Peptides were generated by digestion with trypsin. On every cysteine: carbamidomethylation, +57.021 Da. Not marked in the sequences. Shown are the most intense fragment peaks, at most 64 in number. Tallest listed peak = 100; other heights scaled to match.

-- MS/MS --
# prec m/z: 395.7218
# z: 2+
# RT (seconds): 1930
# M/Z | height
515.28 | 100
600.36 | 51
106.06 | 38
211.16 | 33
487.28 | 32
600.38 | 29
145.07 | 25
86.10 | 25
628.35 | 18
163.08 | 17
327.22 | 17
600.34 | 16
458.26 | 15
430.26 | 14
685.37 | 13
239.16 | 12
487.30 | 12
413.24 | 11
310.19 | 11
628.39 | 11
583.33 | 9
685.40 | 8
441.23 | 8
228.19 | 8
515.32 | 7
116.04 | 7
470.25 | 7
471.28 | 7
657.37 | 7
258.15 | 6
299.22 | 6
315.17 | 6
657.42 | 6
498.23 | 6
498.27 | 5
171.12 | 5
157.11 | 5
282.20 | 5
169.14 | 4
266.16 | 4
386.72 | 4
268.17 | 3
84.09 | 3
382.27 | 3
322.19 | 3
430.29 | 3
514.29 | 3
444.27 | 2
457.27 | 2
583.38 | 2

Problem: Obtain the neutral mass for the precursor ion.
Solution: The calculation (m/z − 1.00728) × 2 returns 789.429 Da.

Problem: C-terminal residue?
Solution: Serine, symbol S.

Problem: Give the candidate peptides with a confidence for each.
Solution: RVAMGLGS
Reliability: highly likely, 95%

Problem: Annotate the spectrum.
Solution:
458.26 b4
515.28 b5
628.35 b6
685.37 b7
258.15 y3-H2O
310.19 b3-NH3
441.23 b4-NH3
299.22 a3
487.28 a5

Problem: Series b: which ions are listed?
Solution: b4, b5, b6 and b7.

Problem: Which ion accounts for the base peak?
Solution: The peak at m/z 515.28 is assigned to b5, which represents the first 5 residues (RVAMG), charge 1+.

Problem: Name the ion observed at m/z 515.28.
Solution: At m/z 515.28 the ion is b5, which denotes the first 5 residues (RVAMG), charge 1+.